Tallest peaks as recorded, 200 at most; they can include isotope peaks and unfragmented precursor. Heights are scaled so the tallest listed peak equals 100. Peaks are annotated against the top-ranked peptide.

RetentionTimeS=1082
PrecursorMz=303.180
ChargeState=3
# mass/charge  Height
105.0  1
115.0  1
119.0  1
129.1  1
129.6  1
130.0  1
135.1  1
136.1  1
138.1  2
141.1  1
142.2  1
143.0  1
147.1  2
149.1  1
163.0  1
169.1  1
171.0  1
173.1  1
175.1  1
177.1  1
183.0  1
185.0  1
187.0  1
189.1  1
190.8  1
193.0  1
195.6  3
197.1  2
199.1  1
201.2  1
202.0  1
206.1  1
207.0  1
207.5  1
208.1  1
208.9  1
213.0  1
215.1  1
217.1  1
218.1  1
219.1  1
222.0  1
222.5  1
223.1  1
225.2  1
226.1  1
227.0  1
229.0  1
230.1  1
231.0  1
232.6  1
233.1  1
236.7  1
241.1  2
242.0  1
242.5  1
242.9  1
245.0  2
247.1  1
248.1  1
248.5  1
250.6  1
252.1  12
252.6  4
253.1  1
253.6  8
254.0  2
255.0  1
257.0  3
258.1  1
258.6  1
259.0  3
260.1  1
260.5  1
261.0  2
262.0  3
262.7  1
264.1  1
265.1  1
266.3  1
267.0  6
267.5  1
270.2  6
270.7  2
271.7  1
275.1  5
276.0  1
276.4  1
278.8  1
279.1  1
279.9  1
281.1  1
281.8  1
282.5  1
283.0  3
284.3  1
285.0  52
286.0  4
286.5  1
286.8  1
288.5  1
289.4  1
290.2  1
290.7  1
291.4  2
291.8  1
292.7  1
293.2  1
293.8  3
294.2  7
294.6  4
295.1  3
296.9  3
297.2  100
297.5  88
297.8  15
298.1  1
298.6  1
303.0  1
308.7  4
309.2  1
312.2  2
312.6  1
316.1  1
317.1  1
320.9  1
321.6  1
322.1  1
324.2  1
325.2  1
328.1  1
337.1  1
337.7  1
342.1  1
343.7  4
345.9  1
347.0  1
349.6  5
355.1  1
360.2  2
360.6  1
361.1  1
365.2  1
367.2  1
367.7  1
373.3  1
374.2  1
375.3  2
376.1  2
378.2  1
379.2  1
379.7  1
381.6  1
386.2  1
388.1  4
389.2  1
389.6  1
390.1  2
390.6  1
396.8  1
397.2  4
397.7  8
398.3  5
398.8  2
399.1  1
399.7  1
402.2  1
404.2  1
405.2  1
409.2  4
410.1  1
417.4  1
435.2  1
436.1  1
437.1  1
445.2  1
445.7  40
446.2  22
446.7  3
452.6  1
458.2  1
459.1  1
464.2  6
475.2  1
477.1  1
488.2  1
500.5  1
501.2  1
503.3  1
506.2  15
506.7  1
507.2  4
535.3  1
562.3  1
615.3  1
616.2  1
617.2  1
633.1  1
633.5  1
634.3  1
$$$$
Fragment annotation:
  252.1 y4²⁺
  297.2 prec-H2O³⁺
Call: QYLLDKK
Match confidence: 95%
Calculated monoisotopic mass: 906.5175 Da | Explained intensity: 19% | Bonds covered: 1 of 6 | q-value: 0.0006 | Protein match: Gamma-crystallin S (Crygs, O35486) | Observed mass: 906.518 Da | Residues the ladder does not order: Q1-L3, L4-K7

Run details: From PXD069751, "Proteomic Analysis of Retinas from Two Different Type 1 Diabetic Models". Source species: Mus musculus. The study compares retinal proteomes of two mouse models of type 1 diabetic retinopathy, the genetic Ins2 Akita model and streptozotocin-induced diabetes, each against age-matched wild-type controls about 16 weeks after diabetes onset. Sample conditions: material: retina. The protease used was trypsin. Instrument and fragmentation method: Orbitrap Eclipse, CID. MS2 resolution: low (0.5 m/z tolerance).